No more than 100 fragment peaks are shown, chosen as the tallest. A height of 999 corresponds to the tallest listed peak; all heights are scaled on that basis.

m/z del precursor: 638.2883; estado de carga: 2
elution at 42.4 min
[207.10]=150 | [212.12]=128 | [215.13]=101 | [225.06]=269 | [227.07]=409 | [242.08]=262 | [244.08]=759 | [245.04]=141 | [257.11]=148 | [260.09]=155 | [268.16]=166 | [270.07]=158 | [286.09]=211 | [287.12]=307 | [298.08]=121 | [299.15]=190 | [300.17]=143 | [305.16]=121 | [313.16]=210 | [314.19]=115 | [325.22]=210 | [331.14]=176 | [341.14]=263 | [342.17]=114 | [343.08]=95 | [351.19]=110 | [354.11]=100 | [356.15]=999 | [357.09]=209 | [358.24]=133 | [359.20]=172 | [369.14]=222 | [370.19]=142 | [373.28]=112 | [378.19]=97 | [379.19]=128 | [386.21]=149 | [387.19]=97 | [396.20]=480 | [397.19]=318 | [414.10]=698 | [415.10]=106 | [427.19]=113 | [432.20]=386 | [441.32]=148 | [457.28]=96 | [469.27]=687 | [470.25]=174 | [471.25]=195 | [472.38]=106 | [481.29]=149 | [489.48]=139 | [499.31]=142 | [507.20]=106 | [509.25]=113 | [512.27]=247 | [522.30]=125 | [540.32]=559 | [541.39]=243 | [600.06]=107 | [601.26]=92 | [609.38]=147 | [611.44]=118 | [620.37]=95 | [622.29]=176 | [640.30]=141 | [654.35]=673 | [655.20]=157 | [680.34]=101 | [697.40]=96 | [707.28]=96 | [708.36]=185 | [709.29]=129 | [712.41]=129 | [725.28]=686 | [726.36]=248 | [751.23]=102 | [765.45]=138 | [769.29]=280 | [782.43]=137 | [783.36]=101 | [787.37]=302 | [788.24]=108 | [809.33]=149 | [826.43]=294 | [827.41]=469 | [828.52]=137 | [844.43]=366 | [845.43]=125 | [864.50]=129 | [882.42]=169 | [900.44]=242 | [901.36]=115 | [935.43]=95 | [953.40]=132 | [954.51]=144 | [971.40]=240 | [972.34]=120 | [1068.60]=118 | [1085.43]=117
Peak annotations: 305.16 = y3 +NAT, 844.43 = y8, 244.08 = b3 +AGD, 331.14 = b4 +S, 432.20 = b5 +T, 787.37 = b8 +PEE, 900.44 = b9 +L, 971.40 = b10 +A, 1085.43 = b11 +N, 287.12 = y3-18, 359.20 = y4-17, 471.25 = y5-18, 826.43 = y8-18, 827.41 = y8-17, 313.16 = b4-18, 414.10 = b5-18, 640.30 = b7-18, 769.29 = b8-18, 882.42 = b9-18, 953.40 = b10-18, 415.10 = b5-18 13C, 788.24 = b8 13C, 828.52 = y8-17 13C, 845.43 = y8 13C, 901.36 = b9 13C, 972.34 = b10 13C
Best hit: AGDSTPEELANAT 0.99
PTMs: none
Molecular formula: C51H82N14O24
Theoretical neutral mass: 1274.5626 Da
Precursor error: -0.5 ppm
Specificity: one end was not made by the enzyme
Stretches of unproven order: A1-D3, P6-E8, A12-T13

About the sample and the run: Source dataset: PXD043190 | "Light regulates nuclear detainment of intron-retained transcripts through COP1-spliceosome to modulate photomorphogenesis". The sample under study is from Arabidopsis thaliana. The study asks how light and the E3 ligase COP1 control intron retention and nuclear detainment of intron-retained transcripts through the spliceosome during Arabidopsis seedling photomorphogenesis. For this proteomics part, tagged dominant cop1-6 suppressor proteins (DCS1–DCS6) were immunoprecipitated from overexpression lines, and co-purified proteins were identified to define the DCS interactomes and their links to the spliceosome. Conditions of this sample: genotype: DCS6 overexpression (YFP tag); treatment: immunoprecipitation bait DCS6 (YFP tag). Proteolysis: trypsin. Peptides were fragmented with HCD and the spectra were recorded on Orbitrap Fusion. Expect fragment mass errors of up to 0.5 m/z.